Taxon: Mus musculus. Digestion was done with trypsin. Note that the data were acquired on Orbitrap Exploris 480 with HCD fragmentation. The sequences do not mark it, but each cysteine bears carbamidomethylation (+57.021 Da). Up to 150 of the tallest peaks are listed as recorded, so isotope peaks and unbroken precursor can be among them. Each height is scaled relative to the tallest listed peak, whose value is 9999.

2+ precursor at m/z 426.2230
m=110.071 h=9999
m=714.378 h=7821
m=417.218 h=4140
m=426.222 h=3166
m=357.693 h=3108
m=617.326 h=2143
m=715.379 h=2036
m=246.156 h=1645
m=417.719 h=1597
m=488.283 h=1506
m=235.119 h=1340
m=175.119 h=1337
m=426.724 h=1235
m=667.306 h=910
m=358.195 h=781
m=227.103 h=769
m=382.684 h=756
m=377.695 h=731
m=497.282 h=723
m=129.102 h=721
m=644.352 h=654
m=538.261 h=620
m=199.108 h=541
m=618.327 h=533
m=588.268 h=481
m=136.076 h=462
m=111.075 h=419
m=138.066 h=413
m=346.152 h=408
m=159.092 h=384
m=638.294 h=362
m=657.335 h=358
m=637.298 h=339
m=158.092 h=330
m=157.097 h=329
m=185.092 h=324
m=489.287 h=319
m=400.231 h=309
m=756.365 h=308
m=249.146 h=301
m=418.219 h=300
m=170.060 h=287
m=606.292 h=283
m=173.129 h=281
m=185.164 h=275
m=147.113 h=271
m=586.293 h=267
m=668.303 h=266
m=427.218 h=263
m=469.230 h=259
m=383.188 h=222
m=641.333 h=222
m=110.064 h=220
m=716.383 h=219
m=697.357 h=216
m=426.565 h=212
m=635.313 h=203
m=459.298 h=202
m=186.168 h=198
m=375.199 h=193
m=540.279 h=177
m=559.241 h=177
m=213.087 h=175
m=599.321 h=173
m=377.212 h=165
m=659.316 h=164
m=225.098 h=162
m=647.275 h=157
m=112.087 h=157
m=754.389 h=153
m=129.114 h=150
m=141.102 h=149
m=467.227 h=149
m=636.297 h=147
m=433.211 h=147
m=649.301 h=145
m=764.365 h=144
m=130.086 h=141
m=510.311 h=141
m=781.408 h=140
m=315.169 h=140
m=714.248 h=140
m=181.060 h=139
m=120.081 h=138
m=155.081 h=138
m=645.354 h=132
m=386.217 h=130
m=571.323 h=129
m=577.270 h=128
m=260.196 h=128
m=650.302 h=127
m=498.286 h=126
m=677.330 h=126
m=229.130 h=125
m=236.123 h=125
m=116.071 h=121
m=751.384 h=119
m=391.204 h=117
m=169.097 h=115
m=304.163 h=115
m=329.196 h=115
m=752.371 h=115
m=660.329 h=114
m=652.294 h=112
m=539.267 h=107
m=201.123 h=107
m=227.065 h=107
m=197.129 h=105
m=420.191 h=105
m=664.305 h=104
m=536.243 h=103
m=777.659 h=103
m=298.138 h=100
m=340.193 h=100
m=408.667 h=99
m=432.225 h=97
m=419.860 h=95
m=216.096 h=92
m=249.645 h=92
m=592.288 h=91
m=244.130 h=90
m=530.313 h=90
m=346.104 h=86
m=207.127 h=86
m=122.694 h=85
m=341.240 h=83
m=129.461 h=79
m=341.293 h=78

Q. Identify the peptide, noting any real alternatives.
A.
1) HPELEAR (0.99)

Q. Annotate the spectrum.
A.
mz,ion
110.071,immonium H
714.378,y6
417.218,precursor-H2O^2
426.222,precursor^2
357.693,y6^2
617.326,y5
715.379,y6+i
246.156,y2
417.719,precursor-H2O^2+i
488.283,y4
235.119,b2
175.119,y1
426.724,precursor^2+i
358.195,y6^2+i
227.103,internal PE
199.108,internal PE-CO
618.327,y5+i
111.075,immonium H+i
346.152,b3-H2O
158.092,y1-NH3
489.287,y4+i
418.219,precursor-H2O^2+2i
606.292,b5
469.230,internal PELE
716.383,y6+2i
697.357,y6-NH3
375.199,y3
599.321,y5-H2O
659.316,b6-H2O
112.087,immonium R-NH3
129.114,immonium R
677.330,b6
229.130,y2-NH3
236.123,b2+i

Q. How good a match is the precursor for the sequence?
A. Using the theoretical m/z of 426.2221, one obtains an error of +2.0 ppm.

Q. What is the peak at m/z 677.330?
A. The peak at m/z 677.330 comes from b6, that is, the first 6 residues (HPELEA), charge 1+.

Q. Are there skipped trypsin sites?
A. It has none.